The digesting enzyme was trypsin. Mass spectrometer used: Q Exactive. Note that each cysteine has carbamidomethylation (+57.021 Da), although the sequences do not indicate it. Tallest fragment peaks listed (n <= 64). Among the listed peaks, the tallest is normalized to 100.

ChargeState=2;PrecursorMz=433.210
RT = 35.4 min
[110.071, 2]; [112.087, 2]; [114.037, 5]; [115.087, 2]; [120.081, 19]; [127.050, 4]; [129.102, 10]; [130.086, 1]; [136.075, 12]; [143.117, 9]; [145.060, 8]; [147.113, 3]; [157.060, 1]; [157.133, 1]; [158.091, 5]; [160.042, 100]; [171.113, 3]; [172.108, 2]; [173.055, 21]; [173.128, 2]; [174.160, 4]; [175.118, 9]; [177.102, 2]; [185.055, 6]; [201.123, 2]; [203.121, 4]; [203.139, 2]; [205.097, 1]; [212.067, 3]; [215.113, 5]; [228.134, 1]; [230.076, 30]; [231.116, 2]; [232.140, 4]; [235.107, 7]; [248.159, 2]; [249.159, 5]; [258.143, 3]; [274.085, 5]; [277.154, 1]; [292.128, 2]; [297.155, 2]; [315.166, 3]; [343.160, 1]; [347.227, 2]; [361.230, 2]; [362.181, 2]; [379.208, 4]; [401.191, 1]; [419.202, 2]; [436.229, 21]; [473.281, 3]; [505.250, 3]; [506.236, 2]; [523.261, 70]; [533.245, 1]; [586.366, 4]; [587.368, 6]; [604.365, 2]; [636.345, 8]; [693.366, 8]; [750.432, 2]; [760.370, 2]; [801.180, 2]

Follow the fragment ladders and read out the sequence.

A precursor at m/z 433.210 with charge 2+ means a neutral mass of 864.405 Da.

y series, read from the C-terminus, starting from water plus a proton (19.018):
y1 175.118: +156.100 = R
y2 232.140: +57.022 = G
y3 379.208: +147.068 = F
y4 436.229: +57.021 = G
y5 523.261: +87.032 = S
y6 636.345: +113.084 = L/I
y7 693.366: +57.021 = G
From the last y ion to the intact peptide (MH+): 172.05 = perhaps D + G (order unknown)

Reading the b ions from the N-terminus, with a proton (1.007) as the start:
b2 173.055: +172.048 = perhaps D + G (order unknown)
b3 230.076: +57.021 = G
b4 343.160: +113.084 = L/I

These singly charged ions give only part of the sequence: [gap 172.048]GLSGFGR. L = Leu or Ile.

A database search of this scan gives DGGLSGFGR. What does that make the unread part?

- DG: calculated 172.048, observed 172.048
Calculated mass 864.409 Da; observed 864.405 Da.

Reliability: 0.99
Peaks accounted for:
175.118	y1 +R
232.140	y2 +G
379.208	y3 +F
436.229	y4 +G
523.261	y5 +S
636.345	y6 +L
693.366	y7 +G
173.055	b2 +DG
230.076	b3 +G
343.160	b4 +L
158.091	y1-NH3
215.113	y2-NH3
362.181	y3-NH3
419.202	y4-NH3
505.250	y5-H2O
506.236	y5-NH3
212.067	b3-H2O
145.060	a2
315.166	a4
143.117	int. GL-CO
171.113	int. GL
173.128	int. LS-CO
177.102	int. GF-CO
201.123	int. LS
205.097	int. GF
228.134	int. GGL
258.143	int. GLS
292.128	int. SGF
112.087	imm(R-NH3)
120.081	imm(F)